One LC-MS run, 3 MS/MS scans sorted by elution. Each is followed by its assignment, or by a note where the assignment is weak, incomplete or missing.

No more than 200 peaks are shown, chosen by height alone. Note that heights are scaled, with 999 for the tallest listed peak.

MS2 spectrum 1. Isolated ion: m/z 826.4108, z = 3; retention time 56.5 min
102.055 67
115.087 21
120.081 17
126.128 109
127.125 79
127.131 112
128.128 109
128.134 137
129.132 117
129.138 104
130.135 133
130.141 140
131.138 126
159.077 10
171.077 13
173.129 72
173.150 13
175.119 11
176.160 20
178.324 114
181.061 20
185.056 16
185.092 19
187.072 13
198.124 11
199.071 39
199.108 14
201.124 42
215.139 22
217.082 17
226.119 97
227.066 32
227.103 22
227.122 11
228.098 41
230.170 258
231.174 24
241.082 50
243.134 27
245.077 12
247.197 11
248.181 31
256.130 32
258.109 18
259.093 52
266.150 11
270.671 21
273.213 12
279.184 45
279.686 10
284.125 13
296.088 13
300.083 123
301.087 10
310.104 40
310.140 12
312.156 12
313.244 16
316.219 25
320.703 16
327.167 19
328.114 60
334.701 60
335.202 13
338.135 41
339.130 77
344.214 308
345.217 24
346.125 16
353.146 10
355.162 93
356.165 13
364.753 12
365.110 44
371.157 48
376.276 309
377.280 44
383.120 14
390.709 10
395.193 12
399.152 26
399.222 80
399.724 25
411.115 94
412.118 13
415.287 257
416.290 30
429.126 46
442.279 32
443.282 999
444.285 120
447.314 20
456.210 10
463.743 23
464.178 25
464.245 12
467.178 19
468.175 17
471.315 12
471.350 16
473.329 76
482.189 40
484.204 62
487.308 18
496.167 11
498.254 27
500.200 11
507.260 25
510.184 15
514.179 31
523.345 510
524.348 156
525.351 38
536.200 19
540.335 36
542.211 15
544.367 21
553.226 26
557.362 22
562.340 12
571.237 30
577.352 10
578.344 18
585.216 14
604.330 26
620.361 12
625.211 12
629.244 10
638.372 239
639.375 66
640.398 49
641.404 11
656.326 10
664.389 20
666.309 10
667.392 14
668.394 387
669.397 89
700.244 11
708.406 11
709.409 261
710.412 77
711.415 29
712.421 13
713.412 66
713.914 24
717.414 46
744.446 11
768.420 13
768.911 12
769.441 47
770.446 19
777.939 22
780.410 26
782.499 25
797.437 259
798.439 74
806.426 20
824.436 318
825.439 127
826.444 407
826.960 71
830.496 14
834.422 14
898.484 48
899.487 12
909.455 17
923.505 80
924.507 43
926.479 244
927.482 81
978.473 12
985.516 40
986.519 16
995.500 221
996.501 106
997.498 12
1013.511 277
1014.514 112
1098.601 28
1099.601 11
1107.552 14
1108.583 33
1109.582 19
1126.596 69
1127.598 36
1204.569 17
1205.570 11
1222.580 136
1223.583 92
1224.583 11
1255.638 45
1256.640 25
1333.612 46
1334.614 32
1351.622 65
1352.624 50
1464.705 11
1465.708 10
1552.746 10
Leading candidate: [TMT6plex]-NVPQEESLEDS[Dehydrated]DVDADFK[TMT6plex], 60%; alternatively [TMT6plex]-NVPQEESLED[Dehydrated]SDVDADFK[TMT6plex], 15%; alternatively [TMT6plex]-NVPQEESLEDSD[Dehydrated]VDADFK[TMT6plex], 15%
The site of the modification is ambiguous.
Species: Mus musculus
Peak annotations (first sequence): imm(E) at 102.06 | imm(F) at 120.08 | tag reporter at 126.13 | tag reporter at 127.13 | tag reporter at 127.13 | tag reporter at 128.13 | tag reporter at 128.13 | tag reporter at 129.13 | tag reporter at 129.14 | tag reporter at 130.14 | tag reporter at 130.14 | tag reporter at 131.14 | internal-DA-CO at 159.08 | internal-SL-CO at 173.13 | internal-DS[Dehydrated] at 185.06 | internal-DA at 187.07 | internal-PQ-CO at 198.12 | internal-ES-H2O at 199.07 | internal-SL at 201.12 | internal-LE-CO at 215.14 | internal-ES at 217.08 | internal-PQ at 226.12 | internal-ED-H2O at 227.07 | internal-PQ M+1 at 227.12 | cleaved tag at 230.17 | cleaved tag M+1 at 231.17 | internal-EE-H2O at 241.08 | internal-LE at 243.13 | internal-ED at 245.08 | internal-QE at 258.11 | internal-EE at 259.09 | internal-S[Dehydrated]DV at 284.13 | internal-DS[Dehydrated]D at 300.08 | internal-DS[Dehydrated]D M+1 at 301.09 | a1 at 316.22 | internal-EES-H2O at 328.11 | b1 at 344.21 | b1 M+1 at 345.22 | internal-EES at 346.13 | internal-PQE at 355.16 | internal-PQE M+1 at 356.17 | y1 at 376.28 | y1 M+1 at 377.28 | internal-DS[Dehydrated]DV at 399.15 | a2 at 415.29 | a2 M+1 at 416.29 | internal-EDS[Dehydrated]D at 429.13 | b2 at 443.28 | b2 M+1 at 444.29 | internal-PQEE at 484.20 | y2 at 523.35 | y2 M+1 at 524.35 | y2 M+2 at 525.35 | b3 at 540.34 | internal-PQEES at 571.24 | y3-H2O at 620.36 | y3 at 638.37 | y3 M+1 at 639.38 | a4 at 640.40 | a4 M+1 at 641.40 | b4 at 668.39 | b4 M+1 at 669.40 | y4 at 709.41 | y4 M+1 at 710.41 | y4 M+2 at 711.42 | y4 M+3 at 712.42 | a5 at 769.44 | a5 M+1 at 770.45 | b5-NH3 at 780.41 | b5 at 797.44 | b5 M+1 at 798.44 | y5-H2O at 806.43 | y5 at 824.44 | y5 M+1 at 825.44 | a6 at 898.48 | a6 M+1 at 899.49 | b6-NH3 at 909.46 | y6 at 923.51 | y6 M+1 at 924.51 | b6 at 926.48 | b6 M+1 at 927.48 | a7 at 985.52 | a7 M+1 at 986.52 | b7-H2O at 995.50 | b7-H2O M+1 at 996.50 | b7-H2O M+2 at 997.50 | b7 at 1013.51 | b7 M+1 at 1014.51 | a8 at 1098.60 | a8 M+1 at 1099.60 | y8 at 1107.55 | b8-H2O at 1108.58 | b8-H2O M+1 at 1109.58 | b8 at 1126.60 | b8 M+1 at 1127.60 | y9-H2O at 1204.57 | y9-H2O M+1 at 1205.57 | y9 at 1222.58 | y9 M+1 at 1223.58 | y9 M+2 at 1224.58 | b9 at 1255.64 | b9 M+1 at 1256.64 | y10-H2O at 1333.61 | y10-H2O M+1 at 1334.61 | y10 at 1351.62 | y10 M+1 at 1352.62 | y11 at 1464.71 | y11 M+1 at 1465.71

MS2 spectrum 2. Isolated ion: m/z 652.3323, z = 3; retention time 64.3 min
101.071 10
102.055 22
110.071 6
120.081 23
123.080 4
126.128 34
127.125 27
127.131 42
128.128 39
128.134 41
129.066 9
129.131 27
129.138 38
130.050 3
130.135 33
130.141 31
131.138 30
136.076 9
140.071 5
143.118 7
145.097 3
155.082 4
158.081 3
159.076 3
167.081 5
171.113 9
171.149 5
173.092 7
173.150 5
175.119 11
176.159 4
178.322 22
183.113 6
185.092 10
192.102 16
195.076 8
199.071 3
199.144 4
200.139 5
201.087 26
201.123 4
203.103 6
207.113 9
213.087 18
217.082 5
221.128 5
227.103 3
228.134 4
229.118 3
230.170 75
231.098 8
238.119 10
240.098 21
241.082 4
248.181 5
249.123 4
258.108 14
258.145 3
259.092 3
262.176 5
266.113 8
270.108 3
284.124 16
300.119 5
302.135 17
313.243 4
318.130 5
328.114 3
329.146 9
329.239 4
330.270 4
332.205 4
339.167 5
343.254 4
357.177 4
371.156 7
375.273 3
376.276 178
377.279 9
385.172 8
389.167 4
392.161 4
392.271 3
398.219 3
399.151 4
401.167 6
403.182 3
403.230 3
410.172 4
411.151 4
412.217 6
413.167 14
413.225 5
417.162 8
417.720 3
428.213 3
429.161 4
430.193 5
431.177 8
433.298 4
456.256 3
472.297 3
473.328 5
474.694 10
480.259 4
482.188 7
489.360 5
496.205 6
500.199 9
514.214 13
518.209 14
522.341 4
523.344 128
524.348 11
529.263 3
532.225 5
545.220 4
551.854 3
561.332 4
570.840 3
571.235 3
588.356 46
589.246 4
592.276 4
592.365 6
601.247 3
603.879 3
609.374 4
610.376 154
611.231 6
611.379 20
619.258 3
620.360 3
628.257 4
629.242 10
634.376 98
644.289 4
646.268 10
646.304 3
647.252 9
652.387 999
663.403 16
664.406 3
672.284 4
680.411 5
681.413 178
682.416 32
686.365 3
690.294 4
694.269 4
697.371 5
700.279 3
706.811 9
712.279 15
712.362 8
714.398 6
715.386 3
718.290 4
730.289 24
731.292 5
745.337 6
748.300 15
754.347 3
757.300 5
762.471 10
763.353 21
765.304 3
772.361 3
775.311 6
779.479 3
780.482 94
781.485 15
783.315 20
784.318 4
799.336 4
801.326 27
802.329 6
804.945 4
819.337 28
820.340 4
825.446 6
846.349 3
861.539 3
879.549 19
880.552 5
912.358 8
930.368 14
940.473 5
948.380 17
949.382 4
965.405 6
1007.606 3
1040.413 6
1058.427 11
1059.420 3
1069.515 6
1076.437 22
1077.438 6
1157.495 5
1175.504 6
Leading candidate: ETAETDTAEQVVASFK[TMT6plex], 99%
Modified residues: a TMT 6/10/11-plex tag on K16; Species: Mus musculus; Residues the ladder does not order: E1-T2
Peak annotations: imm(Q) at 101.07 | a1 at 102.06 | imm(F) at 120.08 | tag reporter at 126.13 | tag reporter at 127.13 | tag reporter at 127.13 | tag reporter at 128.13 | tag reporter at 128.13 | tag reporter at 129.13 | tag reporter at 129.14 | tag reporter at 130.14 | tag reporter at 130.14 | tag reporter at 131.14 | internal-VA-CO at 143.12 | internal-TA-CO at 145.10 | internal-TA-H2O at 155.08 | internal-AS at 159.08 | internal-VA at 171.11 | internal-VV-CO at 171.15 | internal-TA at 173.09 | internal-TD-H2O at 199.07 | internal-VV at 199.14 | internal-QV-CO at 200.14 | internal-AE at 201.09 | a2 at 203.10 | b2-H2O at 213.09 | internal-TD at 217.08 | internal-QV at 228.13 | cleaved tag at 230.17 | b2 at 231.10 | internal-EQ-H2O at 240.10 | internal-EQ at 258.11 | internal-VAS at 258.15 | y2(2+) at 262.18 | b3-H2O at 284.12 | internal-TDT-H2O at 300.12 | b3 at 302.14 | internal-TDT at 318.13 | internal-AEQ at 329.15 | y4-H2O(2+) at 332.21 | internal-EQV-H2O at 339.17 | internal-EQV at 357.18 | y1 at 376.28 | y1 M+1 at 377.28 | internal-TDTA at 389.17 | a4 at 403.18 | b4-H2O at 413.17 | internal-AETD at 417.16 | internal-AEQV at 428.21 | internal-TAEQ at 430.19 | b4 at 431.18 | b5-H2O at 514.21 | y2 at 523.34 | y2 M+1 at 524.35 | b5 at 532.23 | y3-H2O at 592.37 | y3 at 610.38 | y3 M+1 at 611.38 | a6 at 619.26 | b6-H2O at 629.24 | b6 at 647.25 | y4-H2O at 663.40 | y4-H2O M+1 at 664.41 | y4 at 681.41 | y4 M+1 at 682.42 | b7-H2O at 730.29 | b7-H2O M+1 at 731.29 | b7 at 748.30 | y5-H2O at 762.47 | y5 at 780.48 | y5 M+1 at 781.49 | b8-H2O at 801.33 | b8-H2O M+1 at 802.33 | b8 at 819.34 | b8 M+1 at 820.34 | y6-H2O at 861.54 | y6 at 879.55 | y6 M+1 at 880.55 | b9-H2O at 930.37 | b9 at 948.38 | b9 M+1 at 949.38 | y7 at 1007.61 | b10-H2O at 1058.43 | b10 at 1076.44 | b10 M+1 at 1077.44 | b11-H2O at 1157.50 | b11 at 1175.50

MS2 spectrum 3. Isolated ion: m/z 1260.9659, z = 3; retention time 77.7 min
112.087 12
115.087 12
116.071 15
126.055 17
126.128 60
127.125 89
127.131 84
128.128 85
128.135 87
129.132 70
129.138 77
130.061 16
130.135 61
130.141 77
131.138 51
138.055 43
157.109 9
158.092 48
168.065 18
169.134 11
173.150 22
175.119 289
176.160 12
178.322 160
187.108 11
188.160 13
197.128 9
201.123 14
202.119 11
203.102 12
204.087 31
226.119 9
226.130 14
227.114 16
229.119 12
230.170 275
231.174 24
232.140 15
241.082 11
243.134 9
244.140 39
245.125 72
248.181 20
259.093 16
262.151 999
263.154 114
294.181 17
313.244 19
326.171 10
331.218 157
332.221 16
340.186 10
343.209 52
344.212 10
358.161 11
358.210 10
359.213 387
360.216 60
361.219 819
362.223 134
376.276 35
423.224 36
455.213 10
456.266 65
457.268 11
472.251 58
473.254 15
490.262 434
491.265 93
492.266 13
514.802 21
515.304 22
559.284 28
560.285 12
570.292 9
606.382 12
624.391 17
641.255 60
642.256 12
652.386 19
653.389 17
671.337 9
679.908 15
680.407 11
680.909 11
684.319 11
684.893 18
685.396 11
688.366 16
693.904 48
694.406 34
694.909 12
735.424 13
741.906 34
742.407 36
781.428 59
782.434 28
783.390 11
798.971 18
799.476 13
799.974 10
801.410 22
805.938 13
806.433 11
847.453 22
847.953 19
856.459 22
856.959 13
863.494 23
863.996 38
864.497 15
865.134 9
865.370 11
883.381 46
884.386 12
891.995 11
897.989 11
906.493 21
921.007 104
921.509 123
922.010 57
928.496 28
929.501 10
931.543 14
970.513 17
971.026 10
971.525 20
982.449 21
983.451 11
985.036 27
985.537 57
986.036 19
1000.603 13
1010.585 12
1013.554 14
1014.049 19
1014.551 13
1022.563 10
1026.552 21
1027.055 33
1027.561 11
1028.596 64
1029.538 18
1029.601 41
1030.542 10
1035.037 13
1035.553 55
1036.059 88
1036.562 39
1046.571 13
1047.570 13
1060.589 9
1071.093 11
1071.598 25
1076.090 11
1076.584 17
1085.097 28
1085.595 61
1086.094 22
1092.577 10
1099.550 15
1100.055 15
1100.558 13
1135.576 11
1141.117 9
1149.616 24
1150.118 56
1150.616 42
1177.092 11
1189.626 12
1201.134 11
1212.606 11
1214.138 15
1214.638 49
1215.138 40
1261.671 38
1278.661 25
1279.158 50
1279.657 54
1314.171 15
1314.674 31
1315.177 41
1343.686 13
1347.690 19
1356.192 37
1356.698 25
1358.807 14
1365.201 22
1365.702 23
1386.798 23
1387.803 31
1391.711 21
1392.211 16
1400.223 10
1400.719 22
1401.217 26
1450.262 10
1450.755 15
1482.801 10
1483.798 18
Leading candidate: [TMT6plex]-EPPVEFTK[TMT6plex]PLEDQTVEEEATAVLEC[Methylthio]EVSR at M+2, 95%
Modified residues: a TMT 6/10/11-plex tag on the N-terminus, a TMT 6/10/11-plex tag on K8 and methylthio (MMTS) blocking on C25; Species: Mus musculus; Residues the ladder does not order: P3-V4, P9-L10, T20-A21, V22-C25
Peak annotations: imm(R-NH3) at 112.09 | tag reporter at 126.13 | tag reporter at 127.13 | tag reporter at 127.13 | tag reporter at 128.13 | tag reporter at 128.14 | tag reporter at 129.13 | tag reporter at 129.14 | tag reporter at 130.14 | tag reporter at 130.14 | tag reporter at 131.14 | y1-H2O at 157.11 | y1-NH3 at 158.09 | internal-PV-CO at 169.13 | y1 at 175.12 | internal-VS at 187.11 | internal-PV at 197.13 | internal-TV at 201.12 | internal-VE at 229.12 | cleaved tag at 230.17 | cleaved tag M+1 at 231.17 | internal-EE-H2O at 241.08 | internal-LE at 243.13 | y2-H2O at 244.14 | y2-NH3 at 245.13 | internal-EE at 259.09 | y2 at 262.15 | y2 M+1 at 263.15 | internal-PPV at 294.18 | internal-PVE at 326.17 | a1 at 331.22 | a1 M+1 at 332.22 | internal-PLE at 340.19 | y3-H2O at 343.21 | y3-H2O M+1 at 344.21 | internal-LED at 358.16 | b1 at 359.21 | b1 M+1 at 360.22 | y3 at 361.22 | y3 M+1 at 362.22 | internal-PPVE at 423.22 | internal-PLED at 455.21 | b2 at 456.27 | b2 M+1 at 457.27 | y4-H2O at 472.25 | y4-H2O M+1 at 473.25 | y4 at 490.26 | y4 M+1 at 491.27 | y4 M+2 at 492.27 | internal-PPVEF at 570.29 | internal-FTK[TMT6plex] at 606.38 | a4 at 624.39 | b4 at 652.39 | b4 M+1 at 653.39 | internal-PPVEFT at 671.34 | internal-PLEDQT at 684.32 | b8-H2O(2+) at 684.89 | b8-H2O(2+) M+1 at 685.40 | b8(2+) at 693.90 | b8(2+) M+1 at 694.41 | b8(2+) M+2 at 694.91 | internal-EFTK[TMT6plex] at 735.42 | b5 at 781.43 | b5 M+1 at 782.43 | b10(2+) at 798.97 | b10(2+) M+1 at 799.48 | b10(2+) M+2 at 799.97 | b11(2+) at 863.49 | b11(2+) M+1 at 864.00 | b11(2+) M+2 at 864.50 | b12(2+) at 921.01 | b12(2+) M+1 at 921.51 | b12(2+) M+2 at 922.01 | b6 at 928.50 | b6 M+1 at 929.50 | internal-PVEFTK[TMT6plex] at 931.54 | b13(2+) at 985.04 | b13(2+) M+1 at 985.54 | b13(2+) M+2 at 986.04 | b14-H2O(2+) at 1026.55 | b14-NH3(2+) at 1027.06 | b14-NH3(2+) M+1 at 1027.56 | b7 at 1029.54 | b7 M+1 at 1030.54 | b14(2+) at 1035.55 | b14(2+) M+1 at 1036.06 | b14(2+) M+2 at 1036.56 | b15-H2O(2+) at 1076.09 | b15-NH3(2+) at 1076.58 | b15(2+) at 1085.10 | b15(2+) M+1 at 1085.60 | b15(2+) M+2 at 1086.09 | b16(2+) at 1149.62 | b16(2+) M+1 at 1150.12 | b16(2+) M+2 at 1150.62 | b17(2+) at 1214.14 | b17(2+) M+1 at 1214.64 | b17(2+) M+2 at 1215.14 | b18(2+) at 1278.66 | b18(2+) M+1 at 1279.16 | b18(2+) M+2 at 1279.66 | b19(2+) at 1314.17 | b19(2+) M+1 at 1314.67 | b19(2+) M+2 at 1315.18 | b20-NH3(2+) at 1356.19 | b20-NH3(2+) M+1 at 1356.70 | a8 at 1358.81 | b8 at 1386.80 | b8 M+1 at 1387.80 | b21-NH3(2+) at 1391.71 | b21-NH3(2+) M+1 at 1392.21 | b21(2+) at 1400.22 | b21(2+) M+1 at 1400.72 | b21(2+) M+2 at 1401.22

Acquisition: Sample from Mus musculus. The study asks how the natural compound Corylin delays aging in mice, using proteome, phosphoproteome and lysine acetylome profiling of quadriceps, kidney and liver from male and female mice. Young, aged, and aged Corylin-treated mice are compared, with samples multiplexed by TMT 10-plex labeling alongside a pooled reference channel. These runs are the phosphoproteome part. The proteins had been digested by trypsin. For these measurements the instrument was Orbitrap Fusion Lumos.